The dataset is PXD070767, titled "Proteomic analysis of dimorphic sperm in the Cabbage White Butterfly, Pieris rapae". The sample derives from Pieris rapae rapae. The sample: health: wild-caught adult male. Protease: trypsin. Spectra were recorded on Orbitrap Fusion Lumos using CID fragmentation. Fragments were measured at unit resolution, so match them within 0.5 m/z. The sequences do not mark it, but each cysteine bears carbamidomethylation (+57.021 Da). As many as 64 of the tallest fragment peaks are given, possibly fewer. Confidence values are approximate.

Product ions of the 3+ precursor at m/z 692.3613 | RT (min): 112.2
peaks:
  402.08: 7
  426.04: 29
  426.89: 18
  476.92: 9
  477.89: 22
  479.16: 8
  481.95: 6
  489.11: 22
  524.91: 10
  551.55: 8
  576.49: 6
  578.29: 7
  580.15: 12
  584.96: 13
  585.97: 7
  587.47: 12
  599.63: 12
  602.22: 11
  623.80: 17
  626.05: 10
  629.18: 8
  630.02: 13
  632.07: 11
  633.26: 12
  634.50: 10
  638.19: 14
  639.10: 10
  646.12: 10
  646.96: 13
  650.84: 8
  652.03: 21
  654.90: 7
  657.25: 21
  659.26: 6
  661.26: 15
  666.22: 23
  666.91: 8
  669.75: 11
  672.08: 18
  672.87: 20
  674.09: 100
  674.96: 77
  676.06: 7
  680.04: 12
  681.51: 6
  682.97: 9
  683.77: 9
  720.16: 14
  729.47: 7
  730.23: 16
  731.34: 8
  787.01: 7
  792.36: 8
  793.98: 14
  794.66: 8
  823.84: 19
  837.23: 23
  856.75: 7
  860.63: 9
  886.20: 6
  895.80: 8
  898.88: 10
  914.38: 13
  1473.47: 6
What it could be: {"WVTDMSWLNLVQLSNLR": "90%"}
Modifications: none | Calculated monoisotopic mass: 2074.0670 Da | Precursor mass error: -2.4 ppm | Explained intensity: 17% | Cleavages seen: 8 of 16 | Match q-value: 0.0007 | Observed mass: 2074.062 Da | Order not fixed by the main ion series: W1-V2, T3-M5, W7-L10, N15-R17
Peak assignments:
ion	m/z
y3	402.08
y4	489.11
y5	602.22
b10²⁺	623.80
b5	633.26
b6	720.16
y6	730.23
y6 isotope	731.34
b13²⁺	793.98
b14²⁺	837.23
y15²⁺	895.80
b12	1473.47